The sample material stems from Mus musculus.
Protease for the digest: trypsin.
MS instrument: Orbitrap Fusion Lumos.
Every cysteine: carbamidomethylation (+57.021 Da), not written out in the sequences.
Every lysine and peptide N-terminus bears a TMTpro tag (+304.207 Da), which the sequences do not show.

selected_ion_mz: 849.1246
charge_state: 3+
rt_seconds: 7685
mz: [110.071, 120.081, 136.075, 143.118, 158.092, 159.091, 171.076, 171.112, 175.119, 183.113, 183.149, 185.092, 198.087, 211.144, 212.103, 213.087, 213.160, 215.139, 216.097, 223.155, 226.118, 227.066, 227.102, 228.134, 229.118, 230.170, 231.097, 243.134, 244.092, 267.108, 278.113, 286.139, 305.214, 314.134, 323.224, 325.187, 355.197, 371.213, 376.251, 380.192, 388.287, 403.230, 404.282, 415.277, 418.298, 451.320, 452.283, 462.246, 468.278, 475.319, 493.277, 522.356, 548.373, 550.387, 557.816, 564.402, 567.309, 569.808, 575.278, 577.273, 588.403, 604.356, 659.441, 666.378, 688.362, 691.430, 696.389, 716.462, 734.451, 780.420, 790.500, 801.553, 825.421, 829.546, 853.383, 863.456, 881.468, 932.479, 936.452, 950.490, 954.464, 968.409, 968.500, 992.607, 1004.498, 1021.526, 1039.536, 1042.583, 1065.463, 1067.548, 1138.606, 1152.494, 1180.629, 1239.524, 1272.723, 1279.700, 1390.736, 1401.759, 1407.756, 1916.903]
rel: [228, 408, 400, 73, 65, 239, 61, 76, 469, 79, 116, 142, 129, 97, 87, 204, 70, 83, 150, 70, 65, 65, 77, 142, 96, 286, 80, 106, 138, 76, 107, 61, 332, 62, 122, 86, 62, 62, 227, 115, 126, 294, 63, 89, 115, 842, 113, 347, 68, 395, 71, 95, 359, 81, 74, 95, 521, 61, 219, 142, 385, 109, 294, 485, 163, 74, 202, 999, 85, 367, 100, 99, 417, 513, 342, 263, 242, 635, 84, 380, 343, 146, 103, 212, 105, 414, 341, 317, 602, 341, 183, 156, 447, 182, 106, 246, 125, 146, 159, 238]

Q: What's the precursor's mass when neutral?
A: 2544.352 Da = 3 × (m/z − 1.00728).

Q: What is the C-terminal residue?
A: R (arginine).

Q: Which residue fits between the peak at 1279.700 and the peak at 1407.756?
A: The gap equals 128.056 and corresponds to glutamine (Q), which has a residue mass of 128.059.

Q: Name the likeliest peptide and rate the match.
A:
* FDVNTSAVQVLIEHIGN(deam)LDR [0.98]

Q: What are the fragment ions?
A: [(110.07, "immonium H"), (120.08, "immonium F"), (158.09, "y1-NH3"), (175.12, "y1"), (286.14, "internal-IGN(deam)"), (305.21, "tag ion"), (380.19, "internal-IEH"), (403.23, "y3"), (452.28, "b1"), (493.28, "internal-LIEH"), (567.31, "b2"), (575.28, "y5"), (666.38, "b3"), (688.36, "y6"), (780.42, "b4"), (825.42, "y7"), (863.46, "b5-H2O"), (881.47, "b5"), (936.45, "y8-H2O"), (950.49, "b6-H2O"), (954.46, "y8"), (968.50, "b6"), (1021.53, "b7-H2O"), (1039.54, "b7"), (1067.55, "y9"), (1138.61, "b8"), (1180.63, "y10"), (1279.70, "y11"), (1390.74, "y12-NH3"), (1407.76, "y12")]